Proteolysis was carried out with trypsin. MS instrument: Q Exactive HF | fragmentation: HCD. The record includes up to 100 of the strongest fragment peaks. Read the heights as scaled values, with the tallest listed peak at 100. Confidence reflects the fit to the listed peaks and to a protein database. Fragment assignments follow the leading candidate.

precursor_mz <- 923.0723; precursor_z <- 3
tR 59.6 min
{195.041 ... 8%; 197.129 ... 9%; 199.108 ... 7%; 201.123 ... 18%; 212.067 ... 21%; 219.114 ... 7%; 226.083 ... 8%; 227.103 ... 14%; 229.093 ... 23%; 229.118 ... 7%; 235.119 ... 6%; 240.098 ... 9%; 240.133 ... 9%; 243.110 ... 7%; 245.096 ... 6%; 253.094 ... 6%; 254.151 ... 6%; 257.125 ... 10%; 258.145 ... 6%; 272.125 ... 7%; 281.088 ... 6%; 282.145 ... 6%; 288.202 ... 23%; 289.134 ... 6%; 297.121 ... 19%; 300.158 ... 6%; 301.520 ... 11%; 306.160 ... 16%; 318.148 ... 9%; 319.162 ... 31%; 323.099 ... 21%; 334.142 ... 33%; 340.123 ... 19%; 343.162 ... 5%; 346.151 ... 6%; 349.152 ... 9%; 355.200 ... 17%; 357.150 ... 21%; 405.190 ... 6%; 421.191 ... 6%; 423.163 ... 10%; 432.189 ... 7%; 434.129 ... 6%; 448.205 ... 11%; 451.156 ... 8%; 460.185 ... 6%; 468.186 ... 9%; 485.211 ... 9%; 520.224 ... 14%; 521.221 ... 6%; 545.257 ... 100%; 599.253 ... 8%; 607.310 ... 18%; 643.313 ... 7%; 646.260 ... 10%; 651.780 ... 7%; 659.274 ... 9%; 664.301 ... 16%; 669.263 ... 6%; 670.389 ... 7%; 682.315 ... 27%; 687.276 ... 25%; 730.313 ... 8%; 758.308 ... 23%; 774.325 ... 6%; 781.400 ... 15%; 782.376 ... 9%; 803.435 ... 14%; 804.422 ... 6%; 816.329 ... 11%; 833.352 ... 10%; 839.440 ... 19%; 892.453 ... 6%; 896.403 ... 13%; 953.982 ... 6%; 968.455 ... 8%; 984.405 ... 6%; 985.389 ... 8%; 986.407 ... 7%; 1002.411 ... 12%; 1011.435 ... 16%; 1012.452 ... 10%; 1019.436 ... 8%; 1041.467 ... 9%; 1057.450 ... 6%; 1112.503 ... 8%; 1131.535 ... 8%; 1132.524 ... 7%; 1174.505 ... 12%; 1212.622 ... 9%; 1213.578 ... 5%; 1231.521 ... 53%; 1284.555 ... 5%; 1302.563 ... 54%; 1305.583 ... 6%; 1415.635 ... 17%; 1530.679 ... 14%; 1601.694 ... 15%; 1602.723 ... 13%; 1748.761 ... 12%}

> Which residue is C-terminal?
Aspartate, symbol D.

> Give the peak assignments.
y3 319.16
y4 448.21
y5 545.26
y6 682.32
y8 896.40
y9 1011.44
y10 1174.51
y11 1231.52
y12 1302.56
y12++ 651.78
y13 1415.64
y14 1530.68
y15 1601.69
y16 1748.76
y18++ 1041.47
b2 229.09
b3 357.15
b4 485.21
b5 599.25
b7 833.35
b8 1019.44
y6-H2O 664.30
y12-H2O 1284.56
b2-NH3 212.07
b3-NH3 340.12
b4-NH3 468.19
b6-NH3 669.26
b7-NH3 816.33
b8-NH3 1002.41
PE-CO internal 199.11
DI-CO internal 201.12
FA internal 219.11
PE internal 227.10
DI internal 229.12
HP internal 235.12
EK-H2O internal 240.13
NQ internal 243.11
QQ internal 257.13
EK internal 258.15
ADI internal 300.16
FAD internal 334.14
NSF internal 349.15
PEK internal 355.20
WFA internal 405.19

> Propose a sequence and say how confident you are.
1. NNQQNSFWFADIAGYDDVHPEKGD, almost certain, 99%

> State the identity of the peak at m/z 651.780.
The peak at m/z 651.780 is the ion y12++, which here means the last 12 residues (AGYDDVHPEKGD), charge 2+.

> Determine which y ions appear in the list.
y3, y4, y5, y6, y8, y9, y10, y11, y12, y13, y14, y15, y16 and y18.